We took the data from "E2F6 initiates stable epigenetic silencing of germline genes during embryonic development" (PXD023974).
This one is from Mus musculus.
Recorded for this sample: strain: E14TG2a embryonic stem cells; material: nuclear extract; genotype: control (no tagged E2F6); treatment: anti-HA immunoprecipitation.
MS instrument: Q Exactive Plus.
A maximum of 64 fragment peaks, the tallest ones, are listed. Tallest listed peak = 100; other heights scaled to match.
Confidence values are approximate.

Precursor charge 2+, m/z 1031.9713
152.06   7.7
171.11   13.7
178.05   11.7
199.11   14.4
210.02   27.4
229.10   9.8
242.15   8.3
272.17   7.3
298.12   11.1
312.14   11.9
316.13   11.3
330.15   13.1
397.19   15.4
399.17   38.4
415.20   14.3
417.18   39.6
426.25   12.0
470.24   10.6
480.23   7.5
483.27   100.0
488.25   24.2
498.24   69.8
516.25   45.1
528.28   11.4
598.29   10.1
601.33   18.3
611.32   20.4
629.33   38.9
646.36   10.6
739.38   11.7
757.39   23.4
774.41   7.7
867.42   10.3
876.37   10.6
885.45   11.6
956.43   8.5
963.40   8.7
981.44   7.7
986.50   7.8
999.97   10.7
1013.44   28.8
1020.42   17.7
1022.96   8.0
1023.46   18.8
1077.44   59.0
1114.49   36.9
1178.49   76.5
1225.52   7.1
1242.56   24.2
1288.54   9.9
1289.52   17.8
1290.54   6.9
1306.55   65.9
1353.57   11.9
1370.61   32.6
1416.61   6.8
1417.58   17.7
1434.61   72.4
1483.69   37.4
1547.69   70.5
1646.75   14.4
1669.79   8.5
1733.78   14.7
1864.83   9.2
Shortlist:
  TPMSVLQQTGGSMM[Oxidation]DGPGPR: 0.55
  TPMSVLQQTGGSM[Oxidation]MDGPGPR: 0.45
Positional isomers that this scan does not fully resolve.
Measured neutral mass: 2061.928 Da
Peak identities, taking the likeliest candidate:
152.06   7.7 = ?
171.11   13.7 = a2
178.05   11.7 = ?
199.11   14.4 = b2
210.02   27.4 = ?
229.10   9.8 = internal PM
242.15   8.3 = internal LQ
272.17   7.3 = y2
298.12   11.1 = internal PMS-H2O
312.14   11.9 = b3-H2O
316.13   11.3 = internal PMS
330.15   13.1 = b3
397.19   15.4 = ?
399.17   38.4 = b4-H2O
415.20   14.3 = internal PMSV
417.18   39.6 = b4
426.25   12.0 = y4
470.24   10.6 = ?
480.23   7.5 = ?
483.27   100.0 = y5
488.25   24.2 = a5
498.24   69.8 = b5-H2O
516.25   45.1 = b5
528.28   11.4 = internal PMSVL
598.29   10.1 = y6
601.33   18.3 = a6
611.32   20.4 = b6-H2O
629.33   38.9 = b6
646.36   10.6 = ?
739.38   11.7 = b7-H2O
757.39   23.4 = b7
774.41   7.7 = ?
867.42   10.3 = ?
876.37   10.6 = y8
885.45   11.6 = b8
956.43   8.5 = y10-CH4SO
963.40   8.7 = y9
981.44   7.7 = y19²⁺
986.50   7.8 = b9
999.97   10.7 = precursor-CH4SO²⁺
1013.44   28.8 = y11-CH4SO
1020.42   17.7 = y10
1022.96   8.0 = precursor-H2O²⁺
1023.46   18.8 = precursor-NH3²⁺
1077.44   59.0 = y11
1114.49   36.9 = y12-CH4SO
1178.49   76.5 = y12
1225.52   7.1 = ?
1242.56   24.2 = y13-CH4SO
1288.54   9.9 = y13-H2O
1289.52   17.8 = y13-NH3
1290.54   6.9 = y13-NH3 M+1
1306.55   65.9 = y13
1353.57   11.9 = ?
1370.61   32.6 = y14-CH4SO
1416.61   6.8 = ?
1417.58   17.7 = y14-NH3
1434.61   72.4 = y14
1483.69   37.4 = y15-CH4SO
1547.69   70.5 = y15
1646.75   14.4 = y16
1669.79   8.5 = y17-CH4SO
1733.78   14.7 = y17
1864.83   9.2 = y18